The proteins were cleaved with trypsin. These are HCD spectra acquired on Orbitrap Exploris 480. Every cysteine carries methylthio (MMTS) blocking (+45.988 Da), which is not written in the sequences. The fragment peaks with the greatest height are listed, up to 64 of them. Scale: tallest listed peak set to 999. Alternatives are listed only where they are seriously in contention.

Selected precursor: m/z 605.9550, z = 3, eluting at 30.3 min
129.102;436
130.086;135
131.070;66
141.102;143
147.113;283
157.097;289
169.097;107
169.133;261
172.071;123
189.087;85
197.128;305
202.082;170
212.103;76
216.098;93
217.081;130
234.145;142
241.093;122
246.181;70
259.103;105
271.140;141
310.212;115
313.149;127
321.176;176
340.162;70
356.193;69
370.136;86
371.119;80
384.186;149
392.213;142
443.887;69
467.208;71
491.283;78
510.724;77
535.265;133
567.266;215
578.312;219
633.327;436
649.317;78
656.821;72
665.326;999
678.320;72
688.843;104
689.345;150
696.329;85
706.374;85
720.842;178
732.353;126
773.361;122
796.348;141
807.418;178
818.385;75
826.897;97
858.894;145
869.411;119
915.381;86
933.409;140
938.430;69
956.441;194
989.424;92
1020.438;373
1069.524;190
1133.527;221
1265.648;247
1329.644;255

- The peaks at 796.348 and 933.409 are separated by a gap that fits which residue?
  The gap equals 137.061 and corresponds to histidine (H), which has a residue mass of 137.059.

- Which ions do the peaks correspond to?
  665.326 -> y12++; 129.102 -> a2; 633.327 -> y12-CH4SO++; 1020.438 -> y9; 197.128 -> internal PV; 157.097 -> b2; 147.113 -> y1; 169.133 -> internal PV-CO; 1329.644 -> y12; 1265.648 -> y12-CH4SO; 1133.527 -> y10; 567.266 -> y10++; 956.441 -> y9-CH4SO; 1069.524 -> y10-CH4SO; 720.842 -> y13-H2O++; 321.176 -> y3; 202.082 -> internal NS; 858.894 -> y16++; 234.145 -> y2; 392.213 -> y4; 271.140 -> b3; 796.348 -> y7; 933.409 -> y8; 130.086 -> y1-NH3; 535.265 -> y10-CH4SO++; 217.081 -> internal SE; 732.353 -> y7-CH4SO; 172.071 -> internal GN; 773.361 -> y14++; 241.093 -> internal GNS-H2O; 869.411 -> y8-CH4SO; 310.212 -> internal PVL; 259.103 -> internal GNS; 826.897 -> y16-CH4SO++; 189.087 -> internal SE-CO; 649.317 -> y6; 510.724 -> y9++; 467.208 -> y8++; 340.162 -> b4-H2O

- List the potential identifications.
  - VGNSEPVLSHM(ox)QEASSK | very high

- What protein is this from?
  Uncharacterized protein (AXG93_938s1040, A0A176VRJ9), residues 834 to 850 (other genes whose proteins hold it: 1).

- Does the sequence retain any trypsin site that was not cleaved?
  Zero missed sites.

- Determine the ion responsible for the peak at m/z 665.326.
  At m/z 665.326 the ion is y12++, which denotes the last 12 residues (PVLSHMQEASSK), charge 2+.